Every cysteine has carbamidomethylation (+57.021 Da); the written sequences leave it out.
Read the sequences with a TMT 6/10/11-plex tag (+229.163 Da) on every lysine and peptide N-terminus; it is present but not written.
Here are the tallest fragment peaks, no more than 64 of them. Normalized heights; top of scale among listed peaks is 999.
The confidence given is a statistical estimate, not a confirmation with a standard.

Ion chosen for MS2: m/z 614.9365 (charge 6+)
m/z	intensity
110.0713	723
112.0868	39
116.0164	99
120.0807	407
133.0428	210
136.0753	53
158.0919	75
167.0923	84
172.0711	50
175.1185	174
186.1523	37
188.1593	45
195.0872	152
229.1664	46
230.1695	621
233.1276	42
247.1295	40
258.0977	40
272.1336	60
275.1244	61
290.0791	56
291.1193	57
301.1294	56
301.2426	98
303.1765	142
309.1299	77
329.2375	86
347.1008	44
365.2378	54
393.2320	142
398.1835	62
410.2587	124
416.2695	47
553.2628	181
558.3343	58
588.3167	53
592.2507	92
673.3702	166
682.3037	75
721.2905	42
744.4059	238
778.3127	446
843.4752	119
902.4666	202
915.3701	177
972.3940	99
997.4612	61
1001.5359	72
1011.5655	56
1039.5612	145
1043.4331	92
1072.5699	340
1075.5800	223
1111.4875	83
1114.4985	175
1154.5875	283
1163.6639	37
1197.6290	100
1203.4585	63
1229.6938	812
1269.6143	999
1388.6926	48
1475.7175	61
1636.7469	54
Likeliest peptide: YCEKDDFSCPYHHGNLCAGHGECEAGR - 99%
Modified residues: only the fixed ones | Molecular formula: C148[13C]8H228N44[15N]2O50S4 | Calculated monoisotopic mass: 3683.5804 Da | Intensity explained: 63% | Backbone bonds with an ion: 15 of 26 | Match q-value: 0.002 | Precursor neutral mass: 3683.575 Da | Order not shown by the fragments: F7-L16, C23-E24, A25-G26
Labelled peaks:
110.0713 immonium H
112.0868 immonium R-17
120.0807 immonium F
133.0428 immonium C(cam)
136.0753 immonium Y
158.0919 y1-17
167.0923 internal-HG-28
172.0711 internal-GN
175.1185 y1
195.0872 internal-HG
230.1695 intact tag
247.1295 internal-HH-28
275.1244 internal-HH
290.0791 internal-CE
301.1294 internal-YH
303.1765 y3
309.1299 internal-HGN
347.1008 internal-GEC
365.2378 a1
393.2320 b1
398.1835 internal-PYH
553.2628 b2
588.3167 internal-KDD
592.2507 y5
682.3037 b3
721.2905 y6
778.3127 y7
915.3701 y8
972.3940 y9
1011.5655 a4
1039.5612 b4
1043.4331 y10
1154.5875 b5
1203.4585 y11
1269.6143 b6

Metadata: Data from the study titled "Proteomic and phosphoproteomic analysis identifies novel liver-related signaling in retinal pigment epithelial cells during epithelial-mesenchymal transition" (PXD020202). The material is from Homo sapiens. Experimental condition: strain: hiPSC-derived retinal pigment epithelium (from IMR-90 fibroblast iPSCs); material: cells. Digestion protease: trypsin. For these measurements the instrument was Q Exactive. Note that fragments of known charge are reported as if singly charged.